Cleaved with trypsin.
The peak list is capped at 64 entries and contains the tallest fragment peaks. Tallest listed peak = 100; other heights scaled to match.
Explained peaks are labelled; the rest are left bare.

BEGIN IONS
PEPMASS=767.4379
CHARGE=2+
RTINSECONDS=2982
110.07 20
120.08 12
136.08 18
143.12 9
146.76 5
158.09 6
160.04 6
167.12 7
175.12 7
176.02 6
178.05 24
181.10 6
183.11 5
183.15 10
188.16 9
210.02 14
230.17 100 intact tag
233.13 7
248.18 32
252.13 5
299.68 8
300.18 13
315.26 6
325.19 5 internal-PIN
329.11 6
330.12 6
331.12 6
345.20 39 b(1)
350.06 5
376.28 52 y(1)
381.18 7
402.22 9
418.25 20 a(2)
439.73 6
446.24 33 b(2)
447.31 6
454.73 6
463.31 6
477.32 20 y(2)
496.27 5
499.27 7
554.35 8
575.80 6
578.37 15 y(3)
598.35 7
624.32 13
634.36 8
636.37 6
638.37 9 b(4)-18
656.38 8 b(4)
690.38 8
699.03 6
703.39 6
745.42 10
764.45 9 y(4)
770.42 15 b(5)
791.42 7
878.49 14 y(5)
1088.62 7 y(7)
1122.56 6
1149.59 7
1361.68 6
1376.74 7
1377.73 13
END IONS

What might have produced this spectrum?
(tmt)-DTPINWTTK(tmt) - 99%

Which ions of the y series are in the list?
y1, y2, y3, y4, y5 and y7.

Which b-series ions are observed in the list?
b1, b2, b4 and b5.

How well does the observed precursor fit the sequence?
m/z calculated: 767.4375. Resulting error: +0.5 ppm.

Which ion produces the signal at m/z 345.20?
For m/z 345.20, the assignment is b(1): the first residue (D), charge 1+.